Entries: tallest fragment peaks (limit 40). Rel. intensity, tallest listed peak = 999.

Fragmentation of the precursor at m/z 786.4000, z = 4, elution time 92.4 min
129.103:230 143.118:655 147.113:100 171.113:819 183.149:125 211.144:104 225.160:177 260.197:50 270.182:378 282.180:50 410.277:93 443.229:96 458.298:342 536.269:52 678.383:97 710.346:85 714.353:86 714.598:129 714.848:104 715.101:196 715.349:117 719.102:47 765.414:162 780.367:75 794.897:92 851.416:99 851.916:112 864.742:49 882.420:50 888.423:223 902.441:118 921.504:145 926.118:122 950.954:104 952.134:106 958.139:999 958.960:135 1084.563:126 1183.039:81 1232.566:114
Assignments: 147.113 is y1 +K; 260.197 is y2 +L; 458.298 is y4 +PT; 678.383 is y6 +GY; 765.414 is y7 +S; 921.504 is y9 +GV; 1084.563 is y10 +Y; 851.416 is y15(2+); 958.960 is y17(2+) +NT; 958.139 is y26(3+); 171.113 is b2 +GI; 270.182 is b3 +V; 129.103 is y1-H2O; 143.118 is a2; 183.149 is internal PL-CO; 211.144 is internal PL; 282.180 is internal PLA; 410.277 is internal PLAK; 851.916 is y15(2+) M+1
Sequences that fit:
1) GIVPLAKVDC[Carbamidomethyl]TANTNTC[Carbamidomethyl]NKYGVSGYPTLK as its M+1 isotope [85%]
Modified residues: carbamidomethylation on C10 and carbamidomethylation on C17; Elemental formula: C136H221N37O44S2; Share of listed intensity explained: 68%; Backbone bonds with an ion: 11 of 28; Protein match: Protein disulfide-isomerase A3 (PDIA3, P30101); Protein positions: 76-104; Protein's organism: Homo sapiens; Residues the ladder does not order: G1-I2, P4-A12, N13-T14, N15-K19, G21-V22, G24-Y25, P26-T27

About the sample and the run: The sample originates from Homo sapiens. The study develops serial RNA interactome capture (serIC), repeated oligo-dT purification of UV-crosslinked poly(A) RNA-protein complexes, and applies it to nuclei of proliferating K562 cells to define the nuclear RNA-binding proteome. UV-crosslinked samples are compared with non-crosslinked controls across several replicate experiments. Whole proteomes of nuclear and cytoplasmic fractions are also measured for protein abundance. Sample details: strain: K562; material: cytoplasmic fraction; extract: total protein; method: nanoLC-MS/MS Q Exactive Plus, data-dependent. The sample was digested using trypsin. Fragmentation was done with HCD.